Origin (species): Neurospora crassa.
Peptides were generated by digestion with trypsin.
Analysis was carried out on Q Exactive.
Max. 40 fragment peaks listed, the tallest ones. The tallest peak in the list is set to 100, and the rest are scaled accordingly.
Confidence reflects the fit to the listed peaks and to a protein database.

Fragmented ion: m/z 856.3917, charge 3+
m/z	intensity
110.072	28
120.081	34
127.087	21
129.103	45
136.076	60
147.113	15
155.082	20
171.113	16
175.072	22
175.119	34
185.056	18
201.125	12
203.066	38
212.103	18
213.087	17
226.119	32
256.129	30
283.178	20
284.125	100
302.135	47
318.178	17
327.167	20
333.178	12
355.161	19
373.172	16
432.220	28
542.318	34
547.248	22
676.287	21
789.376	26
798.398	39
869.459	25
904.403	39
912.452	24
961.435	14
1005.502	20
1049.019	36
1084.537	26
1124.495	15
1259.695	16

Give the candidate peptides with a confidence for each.
DSVASSVLDTLQEEGS(ph)PTEPNRR
Estimated probability: 95%
Could also be: none

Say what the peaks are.
* 175.119 = y1
* 542.318 = y4
* 869.459 = y7
* 547.248 = y9^2
* 676.287 = y11^2
* 961.435 = y16^2
* 203.066 = b2
* 302.135 = b3
* 373.172 = b4
* 798.398 = y14-H3PO4^2
* 912.452 = y16-H3PO4^2
* 1005.502 = y18-H3PO4^2
* 1049.019 = y19-H3PO4^2
* 1084.537 = y20-H3PO4^2
* 185.056 = b2-H2O
* 284.125 = b3-H2O
* 355.161 = b4-H2O
* 175.072 = a2
* 171.113 = internal VA
* 212.103 = internal PN

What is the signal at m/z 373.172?
What appears at m/z 373.172 is b4, namely the first 4 residues (DSVA), charge 1+.